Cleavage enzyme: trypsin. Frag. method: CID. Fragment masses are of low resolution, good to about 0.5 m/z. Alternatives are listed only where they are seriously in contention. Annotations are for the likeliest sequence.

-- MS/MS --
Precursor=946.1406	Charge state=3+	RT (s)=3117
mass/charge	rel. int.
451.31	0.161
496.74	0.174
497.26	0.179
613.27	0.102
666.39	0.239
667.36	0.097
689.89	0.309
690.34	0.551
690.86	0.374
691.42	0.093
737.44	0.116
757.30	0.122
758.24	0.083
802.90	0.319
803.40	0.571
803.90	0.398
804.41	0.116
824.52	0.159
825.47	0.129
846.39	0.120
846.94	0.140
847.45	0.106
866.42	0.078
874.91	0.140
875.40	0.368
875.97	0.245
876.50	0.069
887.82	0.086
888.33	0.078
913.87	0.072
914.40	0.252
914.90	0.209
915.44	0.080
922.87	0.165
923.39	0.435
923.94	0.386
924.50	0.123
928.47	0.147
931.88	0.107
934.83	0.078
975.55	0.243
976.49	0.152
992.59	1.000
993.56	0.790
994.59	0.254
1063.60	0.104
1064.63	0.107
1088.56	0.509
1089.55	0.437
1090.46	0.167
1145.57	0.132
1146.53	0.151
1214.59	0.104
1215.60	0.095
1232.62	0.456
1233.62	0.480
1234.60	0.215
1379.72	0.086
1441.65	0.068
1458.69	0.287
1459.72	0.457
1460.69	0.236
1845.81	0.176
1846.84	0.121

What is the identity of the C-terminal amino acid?
That is lysine (K).

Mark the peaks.
y1: 451.31
y3: 666.39
y4: 737.44
y5: 824.52
y7: 992.59
y7^2+: 496.74
y8: 1063.60
y11^2+: 690.34
y13^2+: 803.40
y15^2+: 875.40
y16^2+: 931.88
b5: 846.39
b7: 1088.56
b8: 1145.57
b9: 1232.62
b11: 1458.69
b14^2+: 887.82
b15^2+: 923.39
b9-H2O: 1214.59
b11-NH3: 1441.65
b15-H2O^2+: 913.87
b6 or y7-NH3: 975.55
y3 iso1: 667.36
y7 iso1: 993.56
b7 iso1: 1089.55
b9-H2O iso1: 1215.60

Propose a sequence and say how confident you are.
(tmtpro)-GPEEEEIGSPEPM(ox)AAPASASQK(tmtpro) (confident)

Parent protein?
Kinesin-like protein KIF22 (KIF22, Q14807), residues 404 to 425.

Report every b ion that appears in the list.
b5, b7, b8, b9, b11, b14 and b15.

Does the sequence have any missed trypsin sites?
Missed sites: 0.

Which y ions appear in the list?
y1, y3, y4, y5, y7, y8, y11, y13, y15 and y16.